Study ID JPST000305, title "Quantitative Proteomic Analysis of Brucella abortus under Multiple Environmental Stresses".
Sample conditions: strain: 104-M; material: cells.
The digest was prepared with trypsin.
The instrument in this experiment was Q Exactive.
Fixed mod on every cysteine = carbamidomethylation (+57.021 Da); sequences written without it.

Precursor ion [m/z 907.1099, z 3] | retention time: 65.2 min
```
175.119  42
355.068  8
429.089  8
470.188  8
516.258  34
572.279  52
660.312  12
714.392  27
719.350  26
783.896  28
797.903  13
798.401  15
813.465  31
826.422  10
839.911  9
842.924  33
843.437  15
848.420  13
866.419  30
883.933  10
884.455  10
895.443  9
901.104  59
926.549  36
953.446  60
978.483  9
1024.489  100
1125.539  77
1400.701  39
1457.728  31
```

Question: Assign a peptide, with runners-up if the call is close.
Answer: RPFDVVVLGMGNDGHTASFFPNADR
Conf.: 0.99

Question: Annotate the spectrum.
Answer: {"175.119": "y1", "572.279": "y5", "719.350": "y6", "866.419": "y7", "953.446": "y8", "1024.489": "y9", "1125.539": "y10", "660.312": "y12 2+", "516.258": "b4", "714.392": "b6", "813.465": "b7", "926.549": "b8", "1400.701": "b13", "1457.728": "b14", "797.903": "b15 2+", "848.420": "b16 2+", "883.933": "b17 2+", "839.911": "b16-NH3 2+", "901.104": "precursor-H2O 3+", "798.401": "b15 2+ isotope"}